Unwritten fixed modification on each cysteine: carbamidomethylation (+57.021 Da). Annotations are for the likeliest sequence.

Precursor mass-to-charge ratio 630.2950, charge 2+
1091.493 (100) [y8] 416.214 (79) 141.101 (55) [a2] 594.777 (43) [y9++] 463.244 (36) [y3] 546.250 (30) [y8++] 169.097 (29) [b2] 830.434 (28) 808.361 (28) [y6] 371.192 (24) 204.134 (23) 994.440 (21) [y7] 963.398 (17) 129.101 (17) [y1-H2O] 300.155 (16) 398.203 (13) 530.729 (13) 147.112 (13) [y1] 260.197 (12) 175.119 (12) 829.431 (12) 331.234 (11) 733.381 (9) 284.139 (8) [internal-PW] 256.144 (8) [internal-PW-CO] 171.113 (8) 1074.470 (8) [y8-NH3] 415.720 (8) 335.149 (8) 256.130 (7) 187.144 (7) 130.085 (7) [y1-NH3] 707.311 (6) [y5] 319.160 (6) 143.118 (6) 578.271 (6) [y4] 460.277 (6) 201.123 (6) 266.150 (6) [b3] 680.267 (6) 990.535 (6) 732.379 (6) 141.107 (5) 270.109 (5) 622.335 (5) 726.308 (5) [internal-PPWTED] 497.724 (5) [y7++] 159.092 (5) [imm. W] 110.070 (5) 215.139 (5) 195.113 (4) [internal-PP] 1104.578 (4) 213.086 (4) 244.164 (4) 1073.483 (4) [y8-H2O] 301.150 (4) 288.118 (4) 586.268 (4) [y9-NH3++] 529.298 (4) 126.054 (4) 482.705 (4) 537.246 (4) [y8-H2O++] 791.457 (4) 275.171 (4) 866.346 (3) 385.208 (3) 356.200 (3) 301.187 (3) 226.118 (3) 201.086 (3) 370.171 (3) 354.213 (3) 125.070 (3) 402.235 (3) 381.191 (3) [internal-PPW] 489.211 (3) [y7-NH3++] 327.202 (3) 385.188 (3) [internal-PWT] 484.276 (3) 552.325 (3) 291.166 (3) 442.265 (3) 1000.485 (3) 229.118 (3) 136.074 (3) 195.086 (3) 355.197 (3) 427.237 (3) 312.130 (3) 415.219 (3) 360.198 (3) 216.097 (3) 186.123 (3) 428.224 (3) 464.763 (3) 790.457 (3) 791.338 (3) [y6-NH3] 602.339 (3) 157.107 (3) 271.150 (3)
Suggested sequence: APPWTEDCRK (firm, 99%)
Precursor error: -0.8 ppm; From protein: Acid ceramidase (ASAH1, Q13510); Residues: 24-33; Taxon: Homo sapiens

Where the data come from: Sample organism: Homo sapiens. The sample: clinical group: histologically normal; time: adult; material: retina; extract: basic reversed-phase peptide fractionation; method: basic reversed-phase fractionation, LTQ Orbitrap Elite; fraction: 23. MS/MS fragmentation: HCD.